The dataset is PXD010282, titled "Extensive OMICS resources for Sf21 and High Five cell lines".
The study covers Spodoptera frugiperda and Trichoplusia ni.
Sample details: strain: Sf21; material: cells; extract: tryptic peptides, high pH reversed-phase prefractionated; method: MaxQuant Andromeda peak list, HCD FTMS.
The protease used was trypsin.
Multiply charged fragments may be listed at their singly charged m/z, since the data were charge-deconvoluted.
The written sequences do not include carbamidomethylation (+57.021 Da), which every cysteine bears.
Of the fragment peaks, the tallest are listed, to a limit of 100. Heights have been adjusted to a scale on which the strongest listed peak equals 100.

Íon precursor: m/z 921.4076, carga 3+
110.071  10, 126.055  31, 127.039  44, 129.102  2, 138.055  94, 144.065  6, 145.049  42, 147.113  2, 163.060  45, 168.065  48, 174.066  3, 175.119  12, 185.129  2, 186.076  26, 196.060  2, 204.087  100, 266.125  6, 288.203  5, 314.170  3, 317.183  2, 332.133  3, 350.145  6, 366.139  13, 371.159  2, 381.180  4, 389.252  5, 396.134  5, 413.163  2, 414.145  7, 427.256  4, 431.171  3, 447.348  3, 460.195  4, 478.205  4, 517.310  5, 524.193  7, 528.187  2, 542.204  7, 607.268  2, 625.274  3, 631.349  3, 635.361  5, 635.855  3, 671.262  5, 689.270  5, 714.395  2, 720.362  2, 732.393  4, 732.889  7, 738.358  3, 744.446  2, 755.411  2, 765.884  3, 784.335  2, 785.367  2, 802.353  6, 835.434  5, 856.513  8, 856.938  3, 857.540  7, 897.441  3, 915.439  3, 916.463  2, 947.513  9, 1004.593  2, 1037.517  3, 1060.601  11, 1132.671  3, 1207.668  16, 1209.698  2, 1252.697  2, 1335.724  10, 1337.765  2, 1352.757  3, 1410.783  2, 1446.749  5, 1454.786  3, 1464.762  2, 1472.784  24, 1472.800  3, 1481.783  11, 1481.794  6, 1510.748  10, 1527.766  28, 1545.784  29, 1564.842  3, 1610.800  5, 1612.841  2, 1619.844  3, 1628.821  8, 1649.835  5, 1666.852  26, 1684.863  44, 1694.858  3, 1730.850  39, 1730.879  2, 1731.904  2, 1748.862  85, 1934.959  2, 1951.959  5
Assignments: 204.087 = HexNAc, 138.055 = HexNAc fragment, 1748.862 = Y1, 168.065 = HexNAc-2H2O, 1545.784 = Y0, 186.076 = HexNAc-H2O, 366.139 = HexHexNAc, 175.119 = y1, 110.071 = Imm-H, 542.204 = b4, 524.193 = b4-H2O, 414.145 = b3, 144.065 = HexNAc fragment, 350.145 = b3-CH4SO, 802.353 = b6, 266.125 = internal HQ, 689.270 = b5, 671.262 = b5-H2O, 517.310 = y4, 396.134 = b3-H2O, 389.252 = y3, 1951.959 = Y2, 288.203 = y2, 635.361 = y10²⁺, 478.205 = b4-CH4SO, 738.358 = b6-CH4SO, 897.441 = b7-H2O, 915.439 = b7, 631.349 = y5, 625.274 = b5-CH4SO, 1004.593 = y8, 784.335 = b6-H2O, 744.446 = y6, 528.187 = Hex2HexNAc, 1252.697 = y10-NH3, 413.163 = internal M[+15.9949]HQ
Proposed peptide: EM[+15.9949]HQFLIN[+1216.4229]QTLR
Confidence: 90%
PTMs: oxidation on M2 and an N-glycan of composition HexNAc2Hex5 on N8
Formula: C113H184N22O55S
Calculated mass: 2761.1998 Da
Mass error: +0.4 ppm
Explained intensity: 49%
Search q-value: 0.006
Precursor neutral mass: 2761.201 Da